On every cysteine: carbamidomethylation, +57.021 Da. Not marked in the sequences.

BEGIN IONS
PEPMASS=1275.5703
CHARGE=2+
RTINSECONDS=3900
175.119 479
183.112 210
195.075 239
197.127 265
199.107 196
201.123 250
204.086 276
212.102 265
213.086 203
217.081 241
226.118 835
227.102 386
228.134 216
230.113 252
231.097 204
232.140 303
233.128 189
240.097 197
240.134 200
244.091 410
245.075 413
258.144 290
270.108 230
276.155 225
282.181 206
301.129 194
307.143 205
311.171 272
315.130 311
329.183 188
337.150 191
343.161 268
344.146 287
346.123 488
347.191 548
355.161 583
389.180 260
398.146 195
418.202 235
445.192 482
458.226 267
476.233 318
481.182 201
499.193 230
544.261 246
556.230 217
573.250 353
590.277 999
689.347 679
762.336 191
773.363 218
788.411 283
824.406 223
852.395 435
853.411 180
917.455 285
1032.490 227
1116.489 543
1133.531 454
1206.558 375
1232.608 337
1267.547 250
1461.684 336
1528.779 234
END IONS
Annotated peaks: 258.144 (y2-H2O+), 276.155 (y2+), 315.130 (NEA internal), 329.183 (y3-H2O+), 343.161 (VNE internal), 344.146 (DEV internal), 346.123 (ETD internal), 347.191 (y3+), 398.146 (b4-NH3+), 445.192 (TDEV internal), 458.226 (y4-H2O+), 476.233 (y4+), 499.193 (b5-NH3+), 573.250 (y5-NH3+), 590.277 (y5+), 689.347 (y6+), 788.411 (y7+), 917.455 (y8+), 1032.490 (y9+), 1116.489 (y10-NH3+), 1133.531 (y10+), 1232.608 (y11+), 1461.684 (y13+)
Interpretation: GNWGTETDEVTQVTDEVVNEAEK, probability 0.90
Mods: none | Formula: C106H164N28O45 | Calculated monoisotopic mass: 2549.1405 Da | Precursor mass error: -5.7 ppm | Explained intensity: 43% | Backbone bonds with an ion: 11 of 22 | Residues the ladder does not order: G1-V10, T11-Q12, E22-K23

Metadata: The peptides come from proteins digested with trypsin. Peptides were fragmented with HCD.